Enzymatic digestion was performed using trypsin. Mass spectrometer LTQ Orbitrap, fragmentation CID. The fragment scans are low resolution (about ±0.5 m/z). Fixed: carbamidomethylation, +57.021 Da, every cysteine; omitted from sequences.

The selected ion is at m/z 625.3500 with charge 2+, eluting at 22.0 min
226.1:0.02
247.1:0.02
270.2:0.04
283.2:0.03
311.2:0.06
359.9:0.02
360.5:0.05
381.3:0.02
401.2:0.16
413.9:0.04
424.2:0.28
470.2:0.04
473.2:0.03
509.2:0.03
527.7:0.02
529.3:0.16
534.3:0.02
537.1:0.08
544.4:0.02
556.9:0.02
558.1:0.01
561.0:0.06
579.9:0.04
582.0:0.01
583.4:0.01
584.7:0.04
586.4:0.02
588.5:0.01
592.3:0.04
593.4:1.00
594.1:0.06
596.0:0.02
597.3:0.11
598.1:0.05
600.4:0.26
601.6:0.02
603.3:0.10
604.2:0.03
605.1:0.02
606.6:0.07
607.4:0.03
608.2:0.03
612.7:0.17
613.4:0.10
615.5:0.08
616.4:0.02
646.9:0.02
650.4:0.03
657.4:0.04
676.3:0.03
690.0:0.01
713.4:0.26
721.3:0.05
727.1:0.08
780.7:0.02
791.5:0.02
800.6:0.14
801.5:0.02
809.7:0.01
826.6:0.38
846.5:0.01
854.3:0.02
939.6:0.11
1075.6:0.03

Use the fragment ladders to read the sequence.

The precursor at m/z 625.3500 with charge 2+ has a neutral mass of 1248.685 Da.

From a start of water plus a proton (19.018), the y ions read from the C-terminal end:
y ion 401.2: +382.2 = residues not identified by this step
y ion 529.3: +128.1 = K/Q
y ion 600.4: +71.1 = A
y ion 713.4: +113.0 = L/I
y ion 826.6: +113.2 = L/I
y ion 939.6: +113.0 = L/I
Gap between the last y ion and the whole peptide (MH+): 310.1 = tentatively F + Y, or M(+15.99) + Y, order unknown

b series, N-terminal end first, starting from the mass of a proton (1.007):
b2 311.2: +310.2 = tentatively F + Y, or M(+15.99) + Y, order unknown
b3 424.2: +113.0 = L/I
b4 537.1: +112.9 = L/I
b5 650.4: +113.3 = L/I
b6 721.3: +70.9 = A
b ion 1075.6: +354.3 = residues not identified by this step
Between the last b ion and the whole peptide (MH+ - H2O): 156.1 = R

The complement of y 401.2 lies 226.1 from b 1075.6: tentatively E + P, or L/I + L/I, order unknown

The steps fix (310.2 Da)LLLA(K/Q)(226.1 Da)R, where a mass stands for residues that they leave open. Read L as L or I.

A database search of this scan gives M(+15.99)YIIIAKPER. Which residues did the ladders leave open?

M(+15.99)Y accounts for the 310.2 gap (calc. 310.099).
PE accounts for the 226.1 gap (calc. 226.095).
Calculated mass 1248.690 Da; observed 1248.685 Da.

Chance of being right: 0.99
Fragment ions: 283.2: a2+, 311.2: b2+, 401.2: y3+, 413.9: y7++, 424.2: b3+, 509.2: a4+, 529.3: y4+, 537.1: b4+, 600.4: y5+, 650.4: b5+, 713.4: y6+, 721.3: b6+, 826.6: y7+, 939.6: y8+, 1075.6: b9+